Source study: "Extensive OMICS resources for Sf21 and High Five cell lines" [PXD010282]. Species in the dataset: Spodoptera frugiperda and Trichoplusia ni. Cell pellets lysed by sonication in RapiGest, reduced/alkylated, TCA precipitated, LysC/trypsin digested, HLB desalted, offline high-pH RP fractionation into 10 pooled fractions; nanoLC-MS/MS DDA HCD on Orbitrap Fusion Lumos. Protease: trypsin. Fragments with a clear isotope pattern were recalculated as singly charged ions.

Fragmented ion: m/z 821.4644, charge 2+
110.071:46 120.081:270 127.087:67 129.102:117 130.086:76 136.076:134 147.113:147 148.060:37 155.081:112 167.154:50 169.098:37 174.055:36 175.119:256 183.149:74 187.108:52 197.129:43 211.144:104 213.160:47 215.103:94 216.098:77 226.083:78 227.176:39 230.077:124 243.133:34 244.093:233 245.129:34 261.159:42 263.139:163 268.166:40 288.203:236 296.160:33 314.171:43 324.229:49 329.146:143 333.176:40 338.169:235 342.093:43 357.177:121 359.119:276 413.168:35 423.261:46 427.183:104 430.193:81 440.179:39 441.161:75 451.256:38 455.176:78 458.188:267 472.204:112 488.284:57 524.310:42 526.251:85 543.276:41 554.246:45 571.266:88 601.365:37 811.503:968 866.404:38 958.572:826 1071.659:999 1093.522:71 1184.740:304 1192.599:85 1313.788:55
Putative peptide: VDNEILFPIIAELR 99%
PTMs: none | Calculated mass: 1640.9138 Da | Error: +0.3 ppm | Explained intensity: 76% | Bonds covered: 10 of 13 | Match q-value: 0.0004 | Observed mass: 1640.914 Da | Residues whose order the peaks leave open: V1-D2, P8-I9, A11-E12
Ion assignments:
- y1 +R, 175.119
- y2 +L, 288.203
- y4 +AE, 488.284
- y5 +I, 601.365
- y7 +PI, 811.503
- y8 +F, 958.572
- y9 +L, 1071.659
- y10 +I, 1184.740
- y11 +E, 1313.788
- b2 +VD, 215.103
- b3 +N, 329.146
- b4 +E, 458.188
- b5 +I, 571.266
- b4-H2O, 440.179
- b4-NH3, 441.161
- b5-NH3, 554.246
- a2, 187.108
- a4, 430.193
- a5, 543.276
- internal PI-CO, 183.149
- internal PI, 211.144
- internal NE-CO, 216.098
- internal NE-H2O, 226.083
- internal IL, 227.176
- internal DN, 230.077
- internal EI, 243.133
- internal NE, 244.093
- internal FP, 245.129
- internal LF, 261.159
- internal IAE-H2O, 296.160
- internal IAE, 314.171
- internal PII, 324.229
- internal NEI, 357.177
- internal DNE, 359.119
- internal DNEI, 472.204
- internal PIIAE, 524.310
- Imm-F, 120.081